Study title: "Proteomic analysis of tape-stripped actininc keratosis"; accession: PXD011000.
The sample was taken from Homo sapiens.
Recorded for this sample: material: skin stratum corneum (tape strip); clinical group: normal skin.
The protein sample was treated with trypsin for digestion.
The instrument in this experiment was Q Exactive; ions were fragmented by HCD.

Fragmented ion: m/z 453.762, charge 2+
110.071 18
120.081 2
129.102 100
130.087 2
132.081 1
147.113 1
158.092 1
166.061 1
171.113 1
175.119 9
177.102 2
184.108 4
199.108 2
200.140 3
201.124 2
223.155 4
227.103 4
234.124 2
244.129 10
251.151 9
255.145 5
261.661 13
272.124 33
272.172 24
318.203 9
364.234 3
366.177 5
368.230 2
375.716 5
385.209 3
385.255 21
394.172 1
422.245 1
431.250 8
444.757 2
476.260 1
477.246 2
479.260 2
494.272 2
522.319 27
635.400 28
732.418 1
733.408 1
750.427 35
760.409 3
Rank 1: [Carbamidomethyl]-VDLHLPR [probable, 85%]
Mods: carbamidomethylation on the N-terminus
Calculated mass: 905.5083 Da
Explained intensity: 89%
Bonds covered: 6 of 6
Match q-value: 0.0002
Observed mass: 905.509 Da
Order not shown by the fragments: none
Fragment ions:
110.071 18 imm(H)
120.081 2 unassigned
129.102 100 a1
130.087 2 unassigned
132.081 1 unassigned
147.113 1 unassigned
158.092 1 y1-NH3
166.061 1 unassigned
171.113 1 unassigned
175.119 9 y1
177.102 2 unassigned
184.108 4 unassigned
199.108 2 unassigned
200.140 3 unassigned
201.124 2 unassigned
223.155 4 internal LH-CO
227.103 4 unassigned
234.124 2 unassigned
244.129 10 a2
251.151 9 internal LH
255.145 5 y2-NH3
261.661 13 y4 2+
272.124 33 b2
272.172 24 y2
318.203 9 y5 2+
364.234 3 internal LHL
366.177 5 internal DLH
368.230 2 y3-NH3
375.716 5 y6 2+
385.209 3 b3
385.255 21 y3
394.172 1 unassigned
422.245 1 unassigned
431.250 8 unassigned
444.757 2 precursor-H2O 2+
476.260 1 unassigned
477.246 2 unassigned
479.260 2 internal DLHL
494.272 2 unassigned
522.319 27 y4
635.400 28 y5
732.418 1 unassigned
733.408 1 unassigned
750.427 35 y6
760.409 3 unassigned